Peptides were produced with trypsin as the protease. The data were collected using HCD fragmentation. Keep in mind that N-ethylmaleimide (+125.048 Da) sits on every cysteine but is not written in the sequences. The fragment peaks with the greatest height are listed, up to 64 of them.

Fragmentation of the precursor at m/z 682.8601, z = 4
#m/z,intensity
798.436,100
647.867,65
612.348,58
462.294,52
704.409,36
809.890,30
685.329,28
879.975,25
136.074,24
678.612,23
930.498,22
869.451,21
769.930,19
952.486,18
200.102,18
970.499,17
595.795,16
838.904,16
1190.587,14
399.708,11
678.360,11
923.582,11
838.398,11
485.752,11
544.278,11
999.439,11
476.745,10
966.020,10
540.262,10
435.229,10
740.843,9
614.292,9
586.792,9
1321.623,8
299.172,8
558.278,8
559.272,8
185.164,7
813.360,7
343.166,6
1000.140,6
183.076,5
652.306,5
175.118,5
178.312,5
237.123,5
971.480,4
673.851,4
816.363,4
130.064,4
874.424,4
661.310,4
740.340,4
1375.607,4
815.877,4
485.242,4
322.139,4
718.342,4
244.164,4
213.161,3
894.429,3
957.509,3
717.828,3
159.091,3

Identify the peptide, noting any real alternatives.
RQEAEALATYGMLAGQDPTIAPLRR
Confidence: confident

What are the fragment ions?
ion	m/z
y15^2	798.436
y12^2	647.867
y11^2	612.348
y8^2	462.294
y13^2	704.409
b6	685.329
y16^2	879.975
imm Y	136.074
precursor-NH3^4	678.612
y17^2	930.498
b8	869.451
y14^2	769.930
b9-H2O	952.486
b9	970.499
b11^2	595.795
b11	1190.587
b7^2	399.708
precursor-H2O^4	678.360
y8	923.582
b9^2	485.752
b9-H2O^2	476.745
y18^2	966.020
b8^2	435.229
b5	614.292
b11-H2O^2	586.792
b12	1321.623
b10-H2O^2	558.278
b6^2	343.166
b12-H2O^2	652.306
y1	175.118
b12^2	661.310
b4	485.242
TYG internal	322.139
b17-H2O^2	894.429
y18-NH3^2	957.509